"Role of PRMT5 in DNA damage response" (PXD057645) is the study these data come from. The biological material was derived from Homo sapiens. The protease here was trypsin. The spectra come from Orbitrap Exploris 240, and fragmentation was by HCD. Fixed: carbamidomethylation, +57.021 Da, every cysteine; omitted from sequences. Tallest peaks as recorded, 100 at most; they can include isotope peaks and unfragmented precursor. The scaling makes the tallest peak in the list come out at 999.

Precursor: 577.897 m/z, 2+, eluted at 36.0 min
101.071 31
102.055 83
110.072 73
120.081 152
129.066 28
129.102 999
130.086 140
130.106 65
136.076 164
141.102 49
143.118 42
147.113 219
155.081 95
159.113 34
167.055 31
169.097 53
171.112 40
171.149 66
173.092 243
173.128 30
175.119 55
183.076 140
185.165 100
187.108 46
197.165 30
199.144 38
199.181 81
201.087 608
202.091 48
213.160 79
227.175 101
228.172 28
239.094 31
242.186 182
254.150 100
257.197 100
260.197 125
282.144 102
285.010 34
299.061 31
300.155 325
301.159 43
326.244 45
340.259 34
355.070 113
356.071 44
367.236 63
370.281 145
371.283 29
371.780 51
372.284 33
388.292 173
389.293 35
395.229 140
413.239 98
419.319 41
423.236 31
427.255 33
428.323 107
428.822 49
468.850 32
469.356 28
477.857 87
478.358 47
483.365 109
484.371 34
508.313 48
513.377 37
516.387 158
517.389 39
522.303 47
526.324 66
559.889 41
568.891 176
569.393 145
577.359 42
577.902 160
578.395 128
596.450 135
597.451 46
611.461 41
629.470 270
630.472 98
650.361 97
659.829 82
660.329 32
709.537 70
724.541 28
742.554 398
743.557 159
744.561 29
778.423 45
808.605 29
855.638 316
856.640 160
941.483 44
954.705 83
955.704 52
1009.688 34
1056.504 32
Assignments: 147.113 = y1 +K; 260.197 = y2 +L; 388.292 = y3 +K; 516.387 = y4 +K; 629.470 = y5 +L; 742.554 = y6 +L; 371.780 = y6²⁺; 855.638 = y7 +L; 428.323 = y7²⁺; 954.705 = y8 +V; 477.857 = y8²⁺; 513.377 = y9²⁺ +A; 201.087 = b2 +EA; 300.155 = b3 +V; 413.239 = b4 +L; 526.324 = b5 +L; 129.102 = y1-H2O; 130.086 = y1-NH3; 242.186 = y2-H2O; 370.281 = y3-H2O; 183.076 = b2-H2O; 282.144 = b3-H2O; 395.229 = b4-H2O; 508.313 = b5-H2O; 102.055 = a1; 173.092 = a2; 568.891 = prec-H2O²⁺; 143.118 = internal-AV-CO; 171.112 = internal-AV; 185.165 = internal-VL-CO; 199.181 = internal-LL-CO; 213.160 = internal-VL; 227.175 = internal-LL; 257.197 = internal-KK; 326.244 = internal-VLL; 340.259 = internal-LLL; 483.365 = internal-LLKK; 130.106 = y1-H2O 13C; 202.091 = b2 13C; 301.159 = b3 13C; 371.283 = y3-H2O 13C; 372.284 = y6²⁺ 13C; 389.293 = y3 13C; 428.822 = y7²⁺ 13C; 478.358 = y8²⁺ 13C; 484.371 = internal-LLKK 13C; 517.389 = y4 13C; 569.393 = prec-H2O²⁺ 13C; 630.472 = y5 13C; 743.557 = y6 13C; 744.561 = y6 13C2; 856.640 = y7 13C; 955.704 = y8 13C
Rank 1: EAVLLLKKLK - 99%
Modifications: none
Chemical formula: C55H103N13O13
Calculated monoisotopic mass: 1153.7798 Da
Cleavages seen: 9 of 9
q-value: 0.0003
Protein: Large ribosomal subunit protein uL4 (RPL4, P36578)
Taxon: Homo sapiens
Measured neutral mass: 1153.779 Da
Order not shown by the fragments: none